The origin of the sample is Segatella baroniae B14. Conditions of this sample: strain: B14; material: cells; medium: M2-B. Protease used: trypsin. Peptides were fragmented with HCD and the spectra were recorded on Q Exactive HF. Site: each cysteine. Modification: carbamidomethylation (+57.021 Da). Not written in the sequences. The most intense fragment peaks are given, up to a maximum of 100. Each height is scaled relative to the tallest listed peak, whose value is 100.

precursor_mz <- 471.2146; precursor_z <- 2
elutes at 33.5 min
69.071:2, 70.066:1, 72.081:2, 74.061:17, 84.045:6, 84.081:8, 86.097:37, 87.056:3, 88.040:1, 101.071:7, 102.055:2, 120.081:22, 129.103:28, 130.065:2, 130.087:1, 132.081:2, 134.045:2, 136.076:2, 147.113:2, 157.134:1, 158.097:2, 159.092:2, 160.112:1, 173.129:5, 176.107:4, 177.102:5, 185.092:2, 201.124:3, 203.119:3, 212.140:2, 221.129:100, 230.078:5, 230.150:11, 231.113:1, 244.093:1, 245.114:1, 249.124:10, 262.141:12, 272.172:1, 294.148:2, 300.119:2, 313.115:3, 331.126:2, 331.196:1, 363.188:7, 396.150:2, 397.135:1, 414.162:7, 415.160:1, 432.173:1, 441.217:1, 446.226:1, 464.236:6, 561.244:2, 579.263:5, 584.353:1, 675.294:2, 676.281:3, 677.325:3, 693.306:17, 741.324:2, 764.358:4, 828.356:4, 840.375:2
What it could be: {"TFNDTTKD": "secure, 99%"}
PTMs: none | Monoisotopic mass: 940.4138 Da | Precursor mass error: +0.9 ppm | Matched intensity: 61% | Bond coverage: 7 of 7 | Protein's organism: Segatella baroniae | Neutral mass: 940.415 Da | Cleavage: one end was not made by the enzyme | Residues the ladder does not order: none
Interpreted peaks:
134.045 y1
262.141 y2
363.188 y3
464.236 y4
579.263 y5
693.306 y6
840.375 y7
249.124 b2
245.114 y2-NH3
446.226 y4-H2O
675.294 y6-H2O
676.281 y6-NH3
231.113 b2-H2O
74.061 a1
221.129 a2
212.140 internal TK-H2O
230.078 internal ND
230.150 internal TK
313.115 internal NDT-H2O
331.126 internal NDT
331.196 internal TTK
432.173 internal NDTT
84.081 K-NH3 immonium
87.056 N immonium
88.040 D immonium
120.081 F immonium